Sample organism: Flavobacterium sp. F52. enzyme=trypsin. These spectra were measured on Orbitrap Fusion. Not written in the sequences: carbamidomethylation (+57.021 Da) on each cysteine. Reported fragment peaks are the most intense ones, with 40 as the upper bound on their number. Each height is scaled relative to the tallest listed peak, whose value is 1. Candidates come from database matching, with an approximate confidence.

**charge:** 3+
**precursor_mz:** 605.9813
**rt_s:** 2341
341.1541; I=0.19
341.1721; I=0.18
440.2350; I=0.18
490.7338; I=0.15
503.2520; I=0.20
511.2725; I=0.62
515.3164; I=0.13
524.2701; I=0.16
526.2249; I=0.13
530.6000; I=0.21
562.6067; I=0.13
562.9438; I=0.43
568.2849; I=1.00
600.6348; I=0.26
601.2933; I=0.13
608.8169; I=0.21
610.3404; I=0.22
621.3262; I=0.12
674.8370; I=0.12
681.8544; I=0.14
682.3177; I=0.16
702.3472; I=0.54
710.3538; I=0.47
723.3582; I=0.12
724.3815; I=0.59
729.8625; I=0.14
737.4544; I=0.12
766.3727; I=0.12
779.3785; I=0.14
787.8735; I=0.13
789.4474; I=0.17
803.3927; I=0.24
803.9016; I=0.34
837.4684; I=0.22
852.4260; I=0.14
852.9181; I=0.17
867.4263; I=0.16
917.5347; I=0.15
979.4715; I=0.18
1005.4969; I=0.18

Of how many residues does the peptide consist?
15 residues long.

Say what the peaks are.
{"y3": 440.2350, "y4": 511.2725, "y5": 610.3404, "y6": 724.3815, "y7": 837.4684, "y11^2": 681.8544, "y12^2": 710.3538, "y13^2": 803.3927, "y14^3": 568.2849, "b6": 702.3472, "b8": 979.4715, "int(FTYN)": 526.2249, "y13^2 isotope": 803.9016}

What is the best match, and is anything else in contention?
LPWGFTYNLNVAHQR
Match confidence: 0.99